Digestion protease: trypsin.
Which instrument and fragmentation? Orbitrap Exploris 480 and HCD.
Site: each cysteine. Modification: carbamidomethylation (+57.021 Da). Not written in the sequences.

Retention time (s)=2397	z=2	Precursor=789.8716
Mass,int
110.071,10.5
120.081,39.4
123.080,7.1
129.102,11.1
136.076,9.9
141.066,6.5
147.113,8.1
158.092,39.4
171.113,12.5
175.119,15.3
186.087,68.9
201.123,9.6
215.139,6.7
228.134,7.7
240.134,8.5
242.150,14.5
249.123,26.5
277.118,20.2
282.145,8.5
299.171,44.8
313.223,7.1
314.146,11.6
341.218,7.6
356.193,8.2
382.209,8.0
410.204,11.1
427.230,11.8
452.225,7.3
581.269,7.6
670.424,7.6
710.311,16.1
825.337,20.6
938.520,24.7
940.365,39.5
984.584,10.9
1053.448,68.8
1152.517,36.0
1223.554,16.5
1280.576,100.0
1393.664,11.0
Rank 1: NAIGAVLDDEEYNR
Match confidence: confident
Alternatives: none
Modified residues: none; Theoretical neutral mass: 1577.7322 Da; Precursor error: -2.2 ppm; Bond coverage: 11 of 13
Marked peaks: 175.119 y1, 452.225 y3, 581.269 y4, 710.311 y5, 825.337 y6, 940.365 y7, 1053.448 y8, 1152.517 y9, 1223.554 y10, 1280.576 y11, 1393.664 y12, 186.087 b2, 299.171 b3, 356.193 b4, 427.230 b5, 282.145 b3-NH3, 410.204 b5-NH3, 158.092 a2, 171.113 internal IG, 228.134 internal GAV, 242.150 internal AIG, 341.218 internal IGAV, 136.076 Imm-Y